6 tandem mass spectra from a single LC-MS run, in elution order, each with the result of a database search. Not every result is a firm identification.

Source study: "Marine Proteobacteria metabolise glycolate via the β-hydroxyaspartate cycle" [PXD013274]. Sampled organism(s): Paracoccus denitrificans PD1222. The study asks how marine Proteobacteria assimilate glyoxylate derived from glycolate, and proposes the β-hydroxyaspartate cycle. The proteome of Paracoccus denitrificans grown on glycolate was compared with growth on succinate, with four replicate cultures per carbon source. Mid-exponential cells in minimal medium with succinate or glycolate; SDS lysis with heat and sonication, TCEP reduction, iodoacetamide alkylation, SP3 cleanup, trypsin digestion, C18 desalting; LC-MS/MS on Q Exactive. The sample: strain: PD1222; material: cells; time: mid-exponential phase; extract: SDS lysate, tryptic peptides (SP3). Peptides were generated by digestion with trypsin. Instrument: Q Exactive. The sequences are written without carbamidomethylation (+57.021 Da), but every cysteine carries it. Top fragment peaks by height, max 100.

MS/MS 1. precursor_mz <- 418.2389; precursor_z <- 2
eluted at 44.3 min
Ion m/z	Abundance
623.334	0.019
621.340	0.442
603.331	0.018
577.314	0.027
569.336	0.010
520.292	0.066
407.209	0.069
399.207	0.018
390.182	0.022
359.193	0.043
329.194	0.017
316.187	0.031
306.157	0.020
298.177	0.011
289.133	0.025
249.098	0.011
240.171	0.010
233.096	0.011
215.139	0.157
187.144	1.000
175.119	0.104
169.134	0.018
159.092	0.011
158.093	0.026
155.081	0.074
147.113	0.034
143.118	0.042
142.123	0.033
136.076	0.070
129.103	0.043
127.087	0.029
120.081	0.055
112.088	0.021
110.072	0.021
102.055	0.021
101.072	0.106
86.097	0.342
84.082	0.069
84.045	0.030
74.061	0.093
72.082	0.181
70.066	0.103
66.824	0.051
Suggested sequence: TITLTMR
Posterior probability: 99%
Competing matches: nothing close
Formula: C35H66N10O11S | Protein match: Extracellular solute-binding protein, family 5 (Pden_1248, A1B1F9) | Protein's organism: Paracoccus denitrificans | Neutral mass: 834.463 Da
Peak annotations: y1 = 175.119; y2 = 306.157; y3 = 407.209; y4 = 520.292; y5 = 621.340; b2 = 215.139; b3 = 316.187; y1-NH3 = 158.093; y2-NH3 = 289.133; y3-NH3 = 390.182; y5-H2O = 603.331; b3-H2O = 298.177; a1 = 74.061; a2 = 187.144; int TM = 233.096; immonium L/I = 86.097; immonium R-NH3 = 112.088

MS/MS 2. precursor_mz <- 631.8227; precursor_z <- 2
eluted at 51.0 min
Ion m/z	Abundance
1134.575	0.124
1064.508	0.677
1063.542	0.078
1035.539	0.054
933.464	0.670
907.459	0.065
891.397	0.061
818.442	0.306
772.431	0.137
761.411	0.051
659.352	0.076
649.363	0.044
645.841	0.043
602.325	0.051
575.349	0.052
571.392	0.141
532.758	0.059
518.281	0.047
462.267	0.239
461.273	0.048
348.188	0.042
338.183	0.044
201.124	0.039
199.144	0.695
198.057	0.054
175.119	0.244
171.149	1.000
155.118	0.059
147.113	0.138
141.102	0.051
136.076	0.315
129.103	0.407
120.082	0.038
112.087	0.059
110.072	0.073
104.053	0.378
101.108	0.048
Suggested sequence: VVMDGEGISLSR
Posterior probability: 99%
Competing matches: nothing close
Formula: C52H91N15O19S | Protein match: Dual-specificity RNA methyltransferase RlmN (rlmN, A1B4Z8) | Protein's organism: Paracoccus denitrificans | Neutral mass: 1261.631 Da
Peak annotations: y1 = 175.119; y4 = 462.267; y5 = 575.349; y7 = 761.411; y8 = 818.442; y9 = 933.464; y10 = 1064.508; y10^2 = 532.758; b2 = 199.144; a2 = 171.149; int IS = 201.124; immonium M = 104.053; immonium R-NH3 = 112.087
Probably co-isolated: KAGVEEVIFDR, 2+, precursor 631.84. Ions: y5 = 649.363; y7 = 907.459; y9 = 1063.542; y10 = 1134.575

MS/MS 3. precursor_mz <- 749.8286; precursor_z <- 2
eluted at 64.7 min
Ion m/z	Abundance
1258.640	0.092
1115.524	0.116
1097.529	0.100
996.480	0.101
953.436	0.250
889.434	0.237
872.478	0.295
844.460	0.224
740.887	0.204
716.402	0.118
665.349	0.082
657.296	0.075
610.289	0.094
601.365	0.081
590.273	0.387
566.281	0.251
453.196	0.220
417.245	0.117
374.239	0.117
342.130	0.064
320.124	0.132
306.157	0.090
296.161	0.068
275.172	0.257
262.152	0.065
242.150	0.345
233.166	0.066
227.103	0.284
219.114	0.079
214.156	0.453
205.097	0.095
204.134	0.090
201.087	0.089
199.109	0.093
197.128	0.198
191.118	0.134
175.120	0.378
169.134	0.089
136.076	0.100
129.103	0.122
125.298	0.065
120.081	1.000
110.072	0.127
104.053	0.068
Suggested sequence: FGDPECQVLM[Oxidation]MR
Posterior probability: 80%
Competing matches: FGDPECQVLMM[Oxidation]R (prob. 15%)
Protein match: Phosphoribosylamine--glycine ligase (purD, A1B9A1) | Protein's organism: Paracoccus denitrificans | Neutral mass: 1497.643 Da
Peak annotations under the best match: y1 = 175.120; y2 = 306.157; y3 = 453.196; y4 = 566.281; y5 = 665.349; y7 = 953.436; y9^2 = 590.273; b2 = 205.097; b3 = 320.124; y7-CH4SO = 889.434; int DPE = 342.130; immonium M = 104.053; immonium F = 120.081

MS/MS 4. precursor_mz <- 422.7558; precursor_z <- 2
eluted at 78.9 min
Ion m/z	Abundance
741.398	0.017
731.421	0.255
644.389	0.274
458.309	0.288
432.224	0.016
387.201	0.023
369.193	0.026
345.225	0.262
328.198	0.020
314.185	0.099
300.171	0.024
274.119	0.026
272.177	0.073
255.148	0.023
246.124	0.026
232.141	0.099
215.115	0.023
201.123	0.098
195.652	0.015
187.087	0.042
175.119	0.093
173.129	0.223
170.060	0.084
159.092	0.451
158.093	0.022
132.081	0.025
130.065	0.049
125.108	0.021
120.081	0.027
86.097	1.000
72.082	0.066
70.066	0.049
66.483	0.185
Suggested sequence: LSWLLGR
Posterior probability: 98%
Competing matches: nothing close
Formula: C40H65N11O9 | Protein match: Uncharacterized protein (Pden_3686, A1B8A9) | Protein's organism: Paracoccus denitrificans | Neutral mass: 843.497 Da
Peak annotations: y1 = 175.119; y2 = 232.141; y3 = 345.225; y4 = 458.309; y5 = 644.389; y6 = 731.421; b2 = 201.123; b3 = 387.201; y1-NH3 = 158.093; y2-NH3 = 215.115; y3-NH3 = 328.198; y5-NH3^2 = 314.185; b3-H2O = 369.193; a2 = 173.129; int SW-CO = 246.124; int WL-CO = 272.177; int SW = 274.119; int WL = 300.171; immonium L/I = 86.097; immonium W = 159.092

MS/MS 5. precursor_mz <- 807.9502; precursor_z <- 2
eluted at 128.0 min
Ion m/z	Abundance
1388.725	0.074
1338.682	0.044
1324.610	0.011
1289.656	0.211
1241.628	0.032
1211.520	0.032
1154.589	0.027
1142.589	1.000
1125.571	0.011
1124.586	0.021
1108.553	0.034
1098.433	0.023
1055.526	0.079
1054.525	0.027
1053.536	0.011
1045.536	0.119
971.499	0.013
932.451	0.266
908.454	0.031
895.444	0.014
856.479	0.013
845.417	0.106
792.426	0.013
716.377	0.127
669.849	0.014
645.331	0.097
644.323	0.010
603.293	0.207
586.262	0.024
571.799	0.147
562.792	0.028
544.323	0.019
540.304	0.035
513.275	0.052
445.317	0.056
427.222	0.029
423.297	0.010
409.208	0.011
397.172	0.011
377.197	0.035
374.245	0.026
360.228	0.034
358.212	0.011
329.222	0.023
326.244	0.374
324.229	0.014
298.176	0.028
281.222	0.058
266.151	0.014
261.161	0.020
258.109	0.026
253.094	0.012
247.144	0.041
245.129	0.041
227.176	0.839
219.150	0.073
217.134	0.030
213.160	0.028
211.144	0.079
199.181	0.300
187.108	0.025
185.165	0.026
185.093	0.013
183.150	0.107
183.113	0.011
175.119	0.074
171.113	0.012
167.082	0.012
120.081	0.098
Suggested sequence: LLVFPLSELPEMAR
Posterior probability: 99%
Competing matches: nothing close
Formula: C75H123N17O20S | Protein match: DNA topoisomerase 4 subunit A (parC, A1B539) | Protein's organism: Paracoccus denitrificans | Neutral mass: 1613.886 Da
Peak annotations: y1 = 175.119; y3 = 377.197; y5 = 603.293; y6 = 716.377; y7 = 845.417; y8 = 932.451; y9 = 1045.536; y10 = 1142.589; y10^2 = 571.799; y11 = 1289.656; y11^2 = 645.331; y12 = 1388.725; b2 = 227.176; b3 = 326.244; y5-NH3 = 586.262; y10-H2O = 1124.586; y10-NH3 = 1125.571; y10-H2O^2 = 562.792; a2 = 199.181; int PL-CO = 183.150; int LV-CO = 185.165; int PL = 211.144; int LV = 213.160; int FP-CO = 217.134; int VF-CO = 219.150; int FP = 245.129; int VF = 247.144; int PLS = 298.176; int FPL = 358.212; int LVF = 360.228; int PLSE = 427.222; int PLSEL = 540.304; immonium F = 120.081

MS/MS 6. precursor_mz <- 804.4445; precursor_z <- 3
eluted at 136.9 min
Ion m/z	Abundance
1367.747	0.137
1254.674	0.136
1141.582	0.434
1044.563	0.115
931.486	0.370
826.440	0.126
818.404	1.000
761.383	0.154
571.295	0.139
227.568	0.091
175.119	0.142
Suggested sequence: IRDAVEAALSDIILLGTEEQVR
Posterior probability: 90%
Competing matches: nothing close
Formula: C104H179N29O36 | Protein match: Uncharacterized protein (Pden_1723, A1B2S6) | Protein's organism: Paracoccus denitrificans | Neutral mass: 2410.312 Da
Peak annotations: y1 = 175.119; y6 = 761.383; y7 = 818.404; y8 = 931.486; y9 = 1044.563; b8 = 826.440; b11 = 1141.582; b11^2 = 571.295; b12 = 1254.674; b13 = 1367.747